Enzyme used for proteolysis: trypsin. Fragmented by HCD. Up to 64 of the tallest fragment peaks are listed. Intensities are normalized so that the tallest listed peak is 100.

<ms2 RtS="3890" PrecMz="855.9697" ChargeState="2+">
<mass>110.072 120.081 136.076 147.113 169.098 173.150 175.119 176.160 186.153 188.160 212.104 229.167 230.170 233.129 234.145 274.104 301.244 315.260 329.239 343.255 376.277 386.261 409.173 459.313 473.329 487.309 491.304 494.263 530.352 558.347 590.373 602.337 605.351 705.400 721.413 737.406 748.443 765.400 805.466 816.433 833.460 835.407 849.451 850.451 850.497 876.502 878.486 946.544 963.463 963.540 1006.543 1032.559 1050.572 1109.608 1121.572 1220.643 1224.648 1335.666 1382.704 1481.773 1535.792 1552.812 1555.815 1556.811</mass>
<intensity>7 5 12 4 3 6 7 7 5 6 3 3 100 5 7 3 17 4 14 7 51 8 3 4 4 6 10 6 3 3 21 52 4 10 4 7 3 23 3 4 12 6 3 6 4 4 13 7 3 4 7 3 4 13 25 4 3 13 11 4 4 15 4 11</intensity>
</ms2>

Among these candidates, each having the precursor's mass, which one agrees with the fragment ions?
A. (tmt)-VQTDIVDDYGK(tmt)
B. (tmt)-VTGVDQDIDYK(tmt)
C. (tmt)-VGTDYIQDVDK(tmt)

Option: C; peptide: (tmt)-VGTDYIQDVDK(tmt). A count of matched b and y ions gives 5 for A, 6 for B and 18 for C.

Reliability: firm, 99%
Fragment ions: {"whole tag": 230.170, "b4": 602.337, "y1": 376.277, "b8": 1121.572, "b5": 765.400, "y3": 590.373, "a1": 301.244, "b1": 329.239, "b6": 878.486, "y7": 1109.608, "b10": 1335.666, "immonium Y": 136.076, "y5": 833.460, "y10": 1382.704, "y4": 705.400, "y2": 491.304, "b2": 386.261, "y6": 946.544, "b7": 1006.543, "a5": 737.406, "b3": 487.309, "b9": 1220.643, "y5-NH3": 816.433, "a3": 459.313, "internal-GTD": 274.104}